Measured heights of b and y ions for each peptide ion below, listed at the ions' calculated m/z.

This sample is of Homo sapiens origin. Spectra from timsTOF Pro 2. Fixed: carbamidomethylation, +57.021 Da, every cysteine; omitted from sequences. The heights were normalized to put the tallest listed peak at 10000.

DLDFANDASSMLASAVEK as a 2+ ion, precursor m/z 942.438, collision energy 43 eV
344.145 [4331] "b3"
446.261 [6924] "y4"
491.214 [10000] "b4"
533.293 [4292] "y5"
562.251 [5181] "b5"
604.330 [6113] "y6"
676.294 [2429] "b6"
717.414 [4534] "y7"
791.321 [4495] "b7"
848.455 [4373] "y8"
862.358 [3765] "b8"
935.487 [1620] "y9"
1022.519 [5264] "y10"
1036.422 [2064] "b10"
1093.556 [8906] "y11"
1167.462 [1741] "b11"
1208.583 [3198] "y12"
1280.546 [2510] "b12"
1322.626 [1821] "y13"
1393.663 [2996] "y14"
1438.615 [2996] "b14"

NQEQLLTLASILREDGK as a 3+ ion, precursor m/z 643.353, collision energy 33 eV
204.134 [6357] "y2"
243.109 [5942] "b2"
372.151 [1383] "b3"
500.210 [10000] "b4"
551.317 [9678] "y10++"
601.841 [7788] "y11++"
604.305 [553] "y5"
613.294 [1152] "b5"
658.383 [7051] "y12++"
714.925 [4148] "y13++"
717.389 [4563] "y6"
778.954 [7051] "y14++"
827.426 [3826] "b7"
830.473 [5669] "y7"
843.475 [6177] "y15++"
891.473 [6128] "b16++"
907.505 [4563] "y16++"
917.505 [968] "y8"
988.542 [6221] "y9"
1098.579 [4746] "b10"
1202.674 [4653] "y11"
1315.758 [3411] "y12"

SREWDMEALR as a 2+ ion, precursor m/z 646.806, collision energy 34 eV
244.140 [7905] "b2"
288.203 [5674] "y2"
359.240 [7769] "y3"
619.323 [8232] "y5"
674.289 [5674] "b5"
734.350 [4697] "y6"
805.330 [3022] "b6"
920.429 [2837] "y7"
934.372 [5303] "b7"
1005.409 [2279] "b8"
1049.472 [10000] "y8"
1118.494 [4045] "b9"